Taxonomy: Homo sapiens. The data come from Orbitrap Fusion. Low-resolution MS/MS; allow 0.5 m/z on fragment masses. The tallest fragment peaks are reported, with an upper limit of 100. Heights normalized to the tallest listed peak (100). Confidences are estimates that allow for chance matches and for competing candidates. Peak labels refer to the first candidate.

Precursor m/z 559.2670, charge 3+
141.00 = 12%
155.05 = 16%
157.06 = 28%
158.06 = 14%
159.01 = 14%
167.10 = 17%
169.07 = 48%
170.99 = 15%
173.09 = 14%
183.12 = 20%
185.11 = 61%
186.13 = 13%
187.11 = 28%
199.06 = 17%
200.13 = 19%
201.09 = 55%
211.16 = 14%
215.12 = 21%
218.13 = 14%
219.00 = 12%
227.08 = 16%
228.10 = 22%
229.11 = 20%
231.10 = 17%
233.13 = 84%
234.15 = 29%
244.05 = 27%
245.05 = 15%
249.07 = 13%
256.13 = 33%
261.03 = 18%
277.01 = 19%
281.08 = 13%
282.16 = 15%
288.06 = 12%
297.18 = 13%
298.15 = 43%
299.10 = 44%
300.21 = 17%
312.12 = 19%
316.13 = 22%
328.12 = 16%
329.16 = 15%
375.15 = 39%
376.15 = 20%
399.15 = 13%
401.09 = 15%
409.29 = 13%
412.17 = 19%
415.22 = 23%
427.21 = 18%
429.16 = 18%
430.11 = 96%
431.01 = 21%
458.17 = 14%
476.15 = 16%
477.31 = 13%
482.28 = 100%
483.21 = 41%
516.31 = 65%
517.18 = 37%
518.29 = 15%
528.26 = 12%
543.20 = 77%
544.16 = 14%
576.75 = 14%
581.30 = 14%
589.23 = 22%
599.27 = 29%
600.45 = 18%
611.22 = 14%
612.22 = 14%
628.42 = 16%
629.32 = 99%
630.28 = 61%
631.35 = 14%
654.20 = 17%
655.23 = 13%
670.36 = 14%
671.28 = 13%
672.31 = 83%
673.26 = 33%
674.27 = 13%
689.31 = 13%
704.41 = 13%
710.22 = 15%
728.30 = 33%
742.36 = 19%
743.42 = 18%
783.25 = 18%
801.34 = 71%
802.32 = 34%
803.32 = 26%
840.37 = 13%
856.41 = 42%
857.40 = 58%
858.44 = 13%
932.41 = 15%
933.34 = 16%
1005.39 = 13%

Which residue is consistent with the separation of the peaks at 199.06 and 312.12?
Between the peaks lies a gap of 113.06, matching leucine or isoleucine (L/I), for which the residue mass is 113.08.

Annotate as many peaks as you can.
y1 +R[Label:13C(6)15N(4)] (185.11), y2 +N (299.10), y3 +M (430.11), y4 +I (543.20), y5 +E (672.31), y6 +E (801.34), b2 +TP (199.06), b3 +L (312.12), b4 +S (399.15), b5 +E (528.26), b6 +A (599.27), b7 +E (728.30), b12^2+ (689.31), y1-18 (167.10), y2-18 (281.08), y3-18 (412.17), b6-18 (581.30), y3 13C (431.01), y4 13C (544.16), y5 13C (673.26), y6 13C (802.32)

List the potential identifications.
TPLSEAEFEEIMNR[Label:13C(6)15N(4)]
Match confidence: high

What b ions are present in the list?
b2, b3, b4, b5, b6, b7 and b12.

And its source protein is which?
Cleavage and polyadenylation specificity factor subunit 6 (CPSF6, Q16630), residues 407 to 420.

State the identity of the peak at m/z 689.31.
The ion observed at m/z 689.31 is b12^2+. It represents the first 12 residues (TPLSEAEFEEIM), charge 2+.